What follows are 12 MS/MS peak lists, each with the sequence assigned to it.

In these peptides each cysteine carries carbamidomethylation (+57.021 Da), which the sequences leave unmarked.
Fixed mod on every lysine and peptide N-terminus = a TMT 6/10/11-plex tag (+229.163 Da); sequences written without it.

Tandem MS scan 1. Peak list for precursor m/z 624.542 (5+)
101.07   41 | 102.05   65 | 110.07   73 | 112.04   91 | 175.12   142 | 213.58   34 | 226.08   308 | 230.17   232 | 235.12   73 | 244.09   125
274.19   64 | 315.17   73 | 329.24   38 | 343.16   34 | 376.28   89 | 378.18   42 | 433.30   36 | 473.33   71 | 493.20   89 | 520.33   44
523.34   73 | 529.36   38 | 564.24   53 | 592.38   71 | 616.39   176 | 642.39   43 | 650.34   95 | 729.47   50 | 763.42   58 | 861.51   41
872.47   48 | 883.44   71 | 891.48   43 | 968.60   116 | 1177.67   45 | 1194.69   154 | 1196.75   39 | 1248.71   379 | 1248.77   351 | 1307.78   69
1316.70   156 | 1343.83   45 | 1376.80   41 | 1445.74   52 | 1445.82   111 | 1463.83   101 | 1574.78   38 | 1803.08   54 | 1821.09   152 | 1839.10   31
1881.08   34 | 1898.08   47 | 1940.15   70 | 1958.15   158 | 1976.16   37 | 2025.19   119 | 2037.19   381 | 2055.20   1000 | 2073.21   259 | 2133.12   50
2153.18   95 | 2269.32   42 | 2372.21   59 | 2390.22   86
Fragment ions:
y1+ +R: 175.12
y2+ +V: 274.19
y10+: 1316.70
y11+ +E: 1445.74
y12+ +E: 1574.78
y15+ +KSN: 2133.12
y17+ +EQ: 2390.22
b1+ +V: 329.24
b3+ +LS: 529.36
b4+ +S: 616.39
b5+ +I: 729.47
b8+ +EQK: 1343.83
y10-NH3++: 650.34
y17-H2O+: 2372.21
Q immonium: 101.07
E immonium: 102.05
whole tag: 230.17
Likeliest peptide: VLSSIEQKSNEEGSEEKGPEVR [firm, 99%]

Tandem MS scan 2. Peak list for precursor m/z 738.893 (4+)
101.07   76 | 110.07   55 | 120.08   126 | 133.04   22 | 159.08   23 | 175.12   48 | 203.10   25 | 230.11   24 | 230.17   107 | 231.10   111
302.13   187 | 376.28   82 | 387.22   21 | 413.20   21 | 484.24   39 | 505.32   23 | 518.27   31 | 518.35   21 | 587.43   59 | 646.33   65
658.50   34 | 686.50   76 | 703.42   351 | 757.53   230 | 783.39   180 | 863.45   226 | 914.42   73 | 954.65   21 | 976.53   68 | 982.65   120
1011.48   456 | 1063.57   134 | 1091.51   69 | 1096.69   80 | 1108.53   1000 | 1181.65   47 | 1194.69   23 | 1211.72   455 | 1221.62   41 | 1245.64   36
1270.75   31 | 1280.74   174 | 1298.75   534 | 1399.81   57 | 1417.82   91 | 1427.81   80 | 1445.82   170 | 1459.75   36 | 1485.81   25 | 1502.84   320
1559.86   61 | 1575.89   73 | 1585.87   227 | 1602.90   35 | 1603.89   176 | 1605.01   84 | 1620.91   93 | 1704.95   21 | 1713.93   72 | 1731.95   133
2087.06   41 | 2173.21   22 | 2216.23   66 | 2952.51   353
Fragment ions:
y1+ +R: 175.12
y4+ +QQS: 518.27
y5+ +Q: 646.33
y6+ +H: 783.39
y7+ +M: 914.42
y8+ +P: 1011.48
y9+ +P: 1108.53
y10+ +L: 1221.62
b1+ +K: 587.43
b2+ +V: 686.50
b3+ +A: 757.53
b5+ +PQ: 982.65
b6+ +N: 1096.69
b7+ +D: 1211.72
b8+ +S: 1298.75
b9+ +F: 1445.82
b10+ +G: 1502.84
b11+ +T: 1603.89
b12+ +Q: 1731.95
y9-NH3+: 1091.51
b7-NH3+: 1194.69
b8-H2O+: 1280.74
b9-H2O+: 1427.81
b10-NH3+: 1485.81
b11-H2O+: 1585.87
b12-H2O+: 1713.93
a2+: 658.50
a5+: 954.65
a8+: 1270.75
a9+: 1417.82
a11+: 1575.89
internal GT: 159.08
internal TQ: 230.11
Q immonium: 101.07
H immonium: 110.07
F immonium: 120.08
whole tag: 230.17
Likeliest peptide: KVAPQNDSFGTQLPPMHQQQSR [firm, 99%]

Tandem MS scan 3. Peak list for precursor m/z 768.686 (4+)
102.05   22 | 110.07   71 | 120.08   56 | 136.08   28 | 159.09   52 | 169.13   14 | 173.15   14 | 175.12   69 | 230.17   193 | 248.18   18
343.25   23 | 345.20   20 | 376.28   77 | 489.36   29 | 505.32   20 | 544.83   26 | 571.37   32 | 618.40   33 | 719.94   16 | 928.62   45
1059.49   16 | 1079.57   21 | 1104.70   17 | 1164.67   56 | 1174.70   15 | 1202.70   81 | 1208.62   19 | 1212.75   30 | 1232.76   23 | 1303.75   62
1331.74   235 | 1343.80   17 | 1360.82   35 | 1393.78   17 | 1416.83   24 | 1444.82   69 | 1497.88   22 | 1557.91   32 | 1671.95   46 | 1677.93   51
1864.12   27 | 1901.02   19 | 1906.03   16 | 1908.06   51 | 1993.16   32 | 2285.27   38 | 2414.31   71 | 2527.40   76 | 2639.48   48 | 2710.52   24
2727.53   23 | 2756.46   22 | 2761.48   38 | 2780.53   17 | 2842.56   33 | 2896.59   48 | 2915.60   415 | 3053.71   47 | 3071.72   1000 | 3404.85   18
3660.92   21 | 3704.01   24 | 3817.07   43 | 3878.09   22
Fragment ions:
y1+ +R: 175.12
y9+: 1079.57
y10+ +E: 1208.62
y14+: 1908.06
y19+: 2727.53
b1+ +D: 345.20
b6+: 1164.67
b8+ +TQ: 1393.78
b10+ +LK: 1864.12
b11+ +E: 1993.16
b13+ +YE: 2285.27
b14+ +E: 2414.31
b15+ +L: 2527.40
y19-NH3+: 2710.52
b18-H2O+: 2780.53
p+: 3071.72
E immonium: 102.05
F immonium: 120.08
Y immonium: 136.08
whole tag: 230.17
Likeliest peptide: DLSFKDTQLKEYEELLASVR [good, 90%]

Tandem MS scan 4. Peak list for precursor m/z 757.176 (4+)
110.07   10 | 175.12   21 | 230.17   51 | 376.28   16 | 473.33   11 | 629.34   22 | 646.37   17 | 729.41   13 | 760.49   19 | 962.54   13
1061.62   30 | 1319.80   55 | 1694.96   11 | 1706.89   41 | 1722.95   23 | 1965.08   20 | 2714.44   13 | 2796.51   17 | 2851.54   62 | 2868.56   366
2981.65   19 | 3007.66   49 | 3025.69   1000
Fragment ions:
y1+ +R: 175.12
y4+ +EVK: 760.49
y7+ +TAE: 1061.62
y13+: 1706.89
b5+: 1319.80
b9+: 1722.95
b11+ +LE: 1965.08
a9+: 1694.96
p+: 3025.69
whole tag: 230.17
Likeliest peptide: KKMEDSVGCLETAEEVKR [good, 90%]

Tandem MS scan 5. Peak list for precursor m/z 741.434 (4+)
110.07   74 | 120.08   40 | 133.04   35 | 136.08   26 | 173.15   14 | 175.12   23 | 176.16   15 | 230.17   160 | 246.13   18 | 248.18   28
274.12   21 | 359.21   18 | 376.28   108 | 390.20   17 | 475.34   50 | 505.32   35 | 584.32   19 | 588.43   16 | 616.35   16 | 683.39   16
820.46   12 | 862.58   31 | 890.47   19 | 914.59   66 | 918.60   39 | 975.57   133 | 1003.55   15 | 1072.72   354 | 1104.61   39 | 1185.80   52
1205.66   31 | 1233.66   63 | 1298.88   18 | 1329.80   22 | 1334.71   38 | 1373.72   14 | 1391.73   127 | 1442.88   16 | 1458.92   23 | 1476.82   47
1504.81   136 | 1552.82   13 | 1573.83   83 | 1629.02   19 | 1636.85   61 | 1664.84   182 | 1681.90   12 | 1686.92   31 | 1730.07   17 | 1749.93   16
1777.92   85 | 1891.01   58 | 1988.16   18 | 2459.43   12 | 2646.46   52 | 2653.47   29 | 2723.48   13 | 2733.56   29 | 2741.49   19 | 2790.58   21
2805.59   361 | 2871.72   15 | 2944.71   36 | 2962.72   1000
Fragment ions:
y1+ +K: 376.28
y2+ +E: 505.32
y3+ +K: 862.58
y5+ +PL: 1072.72
y6+ +L: 1185.80
y7+ +L: 1298.88
y8+ +C: 1458.92
y10+ +GL: 1629.02
y11+ +T: 1730.07
y13+ +EE: 1988.16
b1+ +C: 390.20
b4+ +IKD: 975.57
b5+ +E: 1104.61
b6+ +E: 1233.66
b7+ +T: 1334.71
b8+ +G: 1391.73
b9+ +L: 1504.81
b10+ +C: 1664.84
b11+ +L: 1777.92
b12+ +L: 1891.01
b8-H2O+: 1373.72
a6+: 1205.66
a9+: 1476.82
a10+: 1636.85
a11+: 1749.93
p+: 2962.72
C(cam) immonium: 133.04
whole tag: 230.17
Likeliest peptide: CIKDEETGLCLLPLKEK [firm, 99%]

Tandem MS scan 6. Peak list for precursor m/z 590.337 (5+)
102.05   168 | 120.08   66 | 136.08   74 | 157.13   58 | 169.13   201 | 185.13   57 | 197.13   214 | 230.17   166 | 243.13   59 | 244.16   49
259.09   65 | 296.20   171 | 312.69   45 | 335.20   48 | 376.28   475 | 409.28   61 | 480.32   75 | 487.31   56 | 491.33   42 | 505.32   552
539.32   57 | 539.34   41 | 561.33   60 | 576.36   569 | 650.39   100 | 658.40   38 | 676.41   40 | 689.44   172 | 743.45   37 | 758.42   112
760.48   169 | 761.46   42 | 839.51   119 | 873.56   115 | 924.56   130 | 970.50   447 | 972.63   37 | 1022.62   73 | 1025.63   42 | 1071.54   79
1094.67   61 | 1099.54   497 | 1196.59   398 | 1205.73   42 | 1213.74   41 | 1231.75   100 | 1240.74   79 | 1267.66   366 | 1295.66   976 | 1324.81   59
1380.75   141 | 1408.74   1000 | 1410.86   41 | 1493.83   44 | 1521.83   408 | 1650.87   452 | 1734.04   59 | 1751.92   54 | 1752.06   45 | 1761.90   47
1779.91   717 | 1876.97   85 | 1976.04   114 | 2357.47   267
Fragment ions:
y1+ +K: 376.28
y2+ +E: 505.32
y3+ +A: 576.36
y4+ +L: 689.44
y5+ +A: 760.48
y6+ +L: 873.56
y7+ +V: 972.63
b4+: 758.42
b6+ +PD: 970.50
b7+ +E: 1099.54
b8+ +P: 1196.59
b9+ +V: 1295.66
b10+ +L: 1408.74
b11+ +L: 1521.83
b12+ +E: 1650.87
b13+ +E: 1779.91
b14+ +P: 1876.97
b15+ +V: 1976.04
y2-H2O+: 487.31
y2-H2O++: 244.16
y5-NH3+: 743.45
y12-H2O++: 761.46
b13-H2O+: 1761.90
a7+: 1071.54
a9+: 1267.66
a10+: 1380.75
a11+: 1493.83
a13+: 1751.92
internal LA-CO: 157.13
internal PV-CO: 169.13
internal LA: 185.13
internal PV: 197.13
internal LE: 243.13
internal EE: 259.09
internal PVV: 296.20
internal PVVL: 409.28
internal PVVLA: 480.32
E immonium: 102.05
whole tag: 230.17
Likeliest peptide: AWRDPDEPVLLEEPVVLALAEK [firm, 99%]

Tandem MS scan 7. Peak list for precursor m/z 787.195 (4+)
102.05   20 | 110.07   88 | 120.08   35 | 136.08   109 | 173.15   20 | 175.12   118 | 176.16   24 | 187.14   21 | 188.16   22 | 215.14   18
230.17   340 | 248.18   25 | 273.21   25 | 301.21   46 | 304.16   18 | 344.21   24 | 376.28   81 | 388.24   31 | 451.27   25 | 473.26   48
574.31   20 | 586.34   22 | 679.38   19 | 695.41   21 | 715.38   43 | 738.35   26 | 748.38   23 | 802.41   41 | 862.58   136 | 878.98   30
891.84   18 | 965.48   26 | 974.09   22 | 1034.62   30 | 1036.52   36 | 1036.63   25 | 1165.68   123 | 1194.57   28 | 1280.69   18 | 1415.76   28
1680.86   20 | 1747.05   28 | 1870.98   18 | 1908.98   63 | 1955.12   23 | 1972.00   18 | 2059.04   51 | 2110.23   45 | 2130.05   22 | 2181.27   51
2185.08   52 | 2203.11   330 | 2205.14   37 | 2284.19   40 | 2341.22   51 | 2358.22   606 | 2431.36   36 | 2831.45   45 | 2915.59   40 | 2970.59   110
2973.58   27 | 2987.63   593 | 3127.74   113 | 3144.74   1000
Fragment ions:
y1+ +K: 376.28
y3+ +KE: 862.58
y5+ +GD: 1034.62
y8++ +NQI: 695.41
y9+ +K: 1747.05
y11++ +SL: 974.09
y12+ +Y: 2110.23
y13+ +A: 2181.27
y15+ +SY: 2431.36
y17+++ +LE: 891.84
b1+ +N: 344.21
b2+ +E: 473.26
b3+ +L: 586.34
b4+ +E: 715.38
b5+ +S: 802.41
b6+ +Y: 965.48
b7+ +A: 1036.52
b11++: 878.98
b12+ +N: 1870.98
b16+: 2284.19
E immonium: 102.05
Y immonium: 136.08
whole tag: 230.17
Likeliest peptide: NELESYAYSLKNQIGDKEK [firm, 99%]

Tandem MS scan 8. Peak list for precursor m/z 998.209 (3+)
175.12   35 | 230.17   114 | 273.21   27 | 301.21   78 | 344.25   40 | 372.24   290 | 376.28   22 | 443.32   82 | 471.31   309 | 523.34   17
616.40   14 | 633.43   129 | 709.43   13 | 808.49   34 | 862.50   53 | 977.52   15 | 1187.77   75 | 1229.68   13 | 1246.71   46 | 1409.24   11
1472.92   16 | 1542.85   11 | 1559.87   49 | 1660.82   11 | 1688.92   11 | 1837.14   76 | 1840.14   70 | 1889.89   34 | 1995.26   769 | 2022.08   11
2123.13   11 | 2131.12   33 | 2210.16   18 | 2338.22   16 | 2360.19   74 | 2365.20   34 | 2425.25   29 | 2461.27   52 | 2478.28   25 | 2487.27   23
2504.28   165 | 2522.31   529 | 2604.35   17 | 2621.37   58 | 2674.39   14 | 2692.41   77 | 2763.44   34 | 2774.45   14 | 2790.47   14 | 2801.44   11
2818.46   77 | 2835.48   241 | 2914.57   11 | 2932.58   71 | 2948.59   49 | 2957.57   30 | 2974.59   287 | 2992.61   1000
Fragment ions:
y1+ +R: 175.12
y3+ +KT: 633.43
y5+ +ND: 862.50
y6+ +D: 977.52
y8+ +LR: 1246.71
y11+ +ALE: 1559.87
y12+ +E: 1688.92
y15+ +GIY: 2022.08
y16+ +T: 2123.13
y17+ +S: 2210.16
y19+ +GA: 2338.22
y20+ +S: 2425.25
y21+ +P: 2522.31
y22+ +V: 2621.37
y23+ +A: 2692.41
b1+ +A: 301.21
b2+ +A: 372.24
b3+ +V: 471.31
b19+: 2131.12
b21+ +ND: 2360.19
y3-NH3+: 616.40
y8-NH3+: 1229.68
y11-NH3+: 1542.85
y21-H2O+: 2504.28
y22-NH3+: 2604.35
y23-H2O+: 2674.39
a1+: 273.21
a2+: 344.25
a3+: 443.32
p+: 2992.61
whole tag: 230.17
Likeliest peptide: AAVPSGASTGIYEALELRDNDKTR [firm, 99%]

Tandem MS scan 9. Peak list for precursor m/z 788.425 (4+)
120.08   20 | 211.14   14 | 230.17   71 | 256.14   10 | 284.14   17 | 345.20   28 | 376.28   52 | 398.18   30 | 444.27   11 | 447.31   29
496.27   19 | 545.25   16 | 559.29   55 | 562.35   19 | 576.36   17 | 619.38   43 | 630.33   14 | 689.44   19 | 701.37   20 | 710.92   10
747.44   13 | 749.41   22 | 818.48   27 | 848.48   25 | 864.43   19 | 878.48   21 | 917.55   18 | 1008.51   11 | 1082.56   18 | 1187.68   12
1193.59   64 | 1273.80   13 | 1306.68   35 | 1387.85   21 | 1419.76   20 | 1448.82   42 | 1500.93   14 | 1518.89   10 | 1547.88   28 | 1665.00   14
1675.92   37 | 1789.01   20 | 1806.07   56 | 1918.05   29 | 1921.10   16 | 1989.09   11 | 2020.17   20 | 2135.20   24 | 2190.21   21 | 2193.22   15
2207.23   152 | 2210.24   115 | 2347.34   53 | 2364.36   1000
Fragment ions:
y1+ +K: 376.28
y2+ +W: 562.35
y3+ +G: 619.38
y4+ +Q: 747.44
y5+ +M: 878.48
y8+ +PLV: 1187.68
b2+ +HE: 496.27
b5+ +PVG: 749.41
b6+ +V: 848.48
b7+ +C: 1008.51
b9+ +GQ: 1193.59
b10+ +I: 1306.68
b11+ +I: 1419.76
F immonium: 120.08
whole tag: 230.17
Likeliest peptide: HEPVGVCGQIIPWNFPLVMQGWK [firm, 99%]

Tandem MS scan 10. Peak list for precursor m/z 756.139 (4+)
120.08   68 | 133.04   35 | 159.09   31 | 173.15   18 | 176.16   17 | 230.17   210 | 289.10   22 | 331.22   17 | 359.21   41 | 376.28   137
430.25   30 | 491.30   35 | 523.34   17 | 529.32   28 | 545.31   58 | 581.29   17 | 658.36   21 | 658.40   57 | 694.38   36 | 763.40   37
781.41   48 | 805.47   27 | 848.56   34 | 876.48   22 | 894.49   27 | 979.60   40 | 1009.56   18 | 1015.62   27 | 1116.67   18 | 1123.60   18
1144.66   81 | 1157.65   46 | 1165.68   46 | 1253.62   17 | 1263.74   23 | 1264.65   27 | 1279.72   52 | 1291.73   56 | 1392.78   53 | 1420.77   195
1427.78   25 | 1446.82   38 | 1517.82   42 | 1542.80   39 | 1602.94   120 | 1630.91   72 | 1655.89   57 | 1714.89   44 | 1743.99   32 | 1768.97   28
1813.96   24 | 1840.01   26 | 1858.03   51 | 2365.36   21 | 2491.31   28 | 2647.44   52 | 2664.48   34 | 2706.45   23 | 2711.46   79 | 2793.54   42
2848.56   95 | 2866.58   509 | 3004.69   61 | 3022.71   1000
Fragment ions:
y1+ +K: 376.28
y2+ +F: 523.34
y7+: 1157.65
y12+: 1714.89
y13+ +V: 1813.96
b3+ +SLD: 545.31
b4+ +L: 658.40
b5+ +F: 805.47
F immonium: 120.08
C(cam) immonium: 133.04
whole tag: 230.17
Likeliest peptide: SLDLFNCEVTNLNDYRESVFK [good, 90%]

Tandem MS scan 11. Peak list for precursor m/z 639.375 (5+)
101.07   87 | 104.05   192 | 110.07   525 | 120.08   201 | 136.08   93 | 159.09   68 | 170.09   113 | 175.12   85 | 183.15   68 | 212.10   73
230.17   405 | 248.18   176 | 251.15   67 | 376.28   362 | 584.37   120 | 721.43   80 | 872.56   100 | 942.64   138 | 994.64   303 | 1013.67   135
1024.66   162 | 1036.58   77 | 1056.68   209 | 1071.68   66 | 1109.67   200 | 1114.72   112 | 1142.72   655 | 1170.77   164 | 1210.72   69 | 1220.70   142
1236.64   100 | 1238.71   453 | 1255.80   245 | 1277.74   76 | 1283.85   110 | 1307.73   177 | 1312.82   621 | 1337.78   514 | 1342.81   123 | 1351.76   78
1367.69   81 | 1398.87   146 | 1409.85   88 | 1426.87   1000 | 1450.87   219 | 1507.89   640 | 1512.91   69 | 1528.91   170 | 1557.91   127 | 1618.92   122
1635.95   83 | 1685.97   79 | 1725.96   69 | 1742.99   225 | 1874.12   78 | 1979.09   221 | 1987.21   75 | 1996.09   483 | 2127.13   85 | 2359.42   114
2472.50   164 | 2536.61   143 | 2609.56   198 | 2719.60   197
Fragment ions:
y1+ +K: 376.28
y4+ +FKN: 994.64
y5+ +D: 1109.67
y6+ +E: 1238.71
y7+ +V: 1337.78
y8+ +L: 1450.87
y9+ +G: 1507.89
y10+ +Q: 1635.95
b4+: 942.64
b5+ +A: 1013.67
b6+ +E: 1142.72
b7+ +L: 1255.80
b8+ +G: 1312.82
b9+ +N: 1426.87
b10+ +M: 1557.91
b11+ +Q: 1685.97
b12+ +G: 1742.99
y6-H2O+: 1220.70
y10-NH3+: 1618.92
b9-NH3+: 1409.85
b12-NH3+: 1725.96
a6+: 1114.72
a9+: 1398.87
Q immonium: 101.07
M immonium: 104.05
F immonium: 120.08
whole tag: 230.17
Likeliest peptide: LKLEAELGNMQGLVEDFKNK [firm, 99%]

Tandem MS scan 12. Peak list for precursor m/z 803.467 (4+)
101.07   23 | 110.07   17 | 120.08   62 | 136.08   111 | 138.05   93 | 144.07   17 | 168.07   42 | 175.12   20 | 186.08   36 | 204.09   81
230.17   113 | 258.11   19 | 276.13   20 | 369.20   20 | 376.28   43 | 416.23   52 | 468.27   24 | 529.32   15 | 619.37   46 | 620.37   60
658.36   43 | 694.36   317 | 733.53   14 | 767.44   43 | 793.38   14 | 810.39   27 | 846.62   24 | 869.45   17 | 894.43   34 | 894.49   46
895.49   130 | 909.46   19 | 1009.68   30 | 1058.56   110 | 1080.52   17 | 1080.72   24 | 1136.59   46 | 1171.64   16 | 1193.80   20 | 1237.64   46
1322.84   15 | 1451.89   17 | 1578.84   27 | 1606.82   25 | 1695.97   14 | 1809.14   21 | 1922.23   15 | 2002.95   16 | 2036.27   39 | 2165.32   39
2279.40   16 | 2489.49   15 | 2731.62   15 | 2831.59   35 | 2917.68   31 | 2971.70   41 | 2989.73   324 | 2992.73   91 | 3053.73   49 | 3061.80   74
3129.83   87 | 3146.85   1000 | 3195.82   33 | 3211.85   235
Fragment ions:
y1+ +K: 376.28
y2+ +K: 733.53
y3+ +L: 846.62
y4+ +Y: 1009.68
y5+ +A: 1080.72
y6+ +L: 1193.80
y7+ +E: 1322.84
y8+ +E: 1451.89
y9+ +K: 1809.14
y10+ +L: 1922.23
y11+ +N: 2036.27
y12+ +E: 2165.32
b2+ +AD: 416.23
b3+ +L: 529.32
b4+ +E: 658.36
y15-CH4SO+: 2489.49
y17-CH4SO+: 2731.62
b6-CH4SO+: 869.45
b11-CH4SO+: 1695.97
Q immonium: 101.07
Y immonium: 136.08
whole tag: 230.17
Likeliest peptide: ADLEM(+15.99)QIENLKEELAYLKK [good, 90%]

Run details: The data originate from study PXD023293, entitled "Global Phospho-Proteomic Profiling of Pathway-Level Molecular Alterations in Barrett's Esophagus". Taxon: Homo sapiens. The digesting enzyme was trypsin. Acquisition instrument: Q Exactive HF-X. Fragment m/z values are singly charged equivalents where a charge could be assigned, and as recorded otherwise.